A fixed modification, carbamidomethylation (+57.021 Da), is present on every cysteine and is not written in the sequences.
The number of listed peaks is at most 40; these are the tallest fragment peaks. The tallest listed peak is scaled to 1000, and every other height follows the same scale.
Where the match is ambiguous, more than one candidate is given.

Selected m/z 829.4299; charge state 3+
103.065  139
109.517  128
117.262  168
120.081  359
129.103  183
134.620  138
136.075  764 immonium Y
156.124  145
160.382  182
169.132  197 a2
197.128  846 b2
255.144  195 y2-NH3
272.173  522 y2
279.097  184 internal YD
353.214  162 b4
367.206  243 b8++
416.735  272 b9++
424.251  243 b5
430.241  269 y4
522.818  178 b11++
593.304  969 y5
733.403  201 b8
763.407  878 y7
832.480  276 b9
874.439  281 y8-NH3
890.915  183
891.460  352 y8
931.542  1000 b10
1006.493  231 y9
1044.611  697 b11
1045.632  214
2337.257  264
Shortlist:
- (+26)-LGVGAATHVVIYDASDQGLYSAPR (prob. 0.85)
Share of listed intensity explained: 81% | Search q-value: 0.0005 | From protein: 3-mercaptopyruvate sulfurtransferase (MPST, P25325) | Position in protein: 89-112 | Neutral mass: 2485.268 Da

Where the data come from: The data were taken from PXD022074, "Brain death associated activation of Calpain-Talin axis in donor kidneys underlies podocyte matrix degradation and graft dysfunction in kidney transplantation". The biological source of the sample is Homo sapiens. The sample: run type: fraction series; material: kidney cortex biopsy, pooled; fraction: gel slice 17. The enzyme used for digestion was trypsin. Source instrument: Q Exactive HF.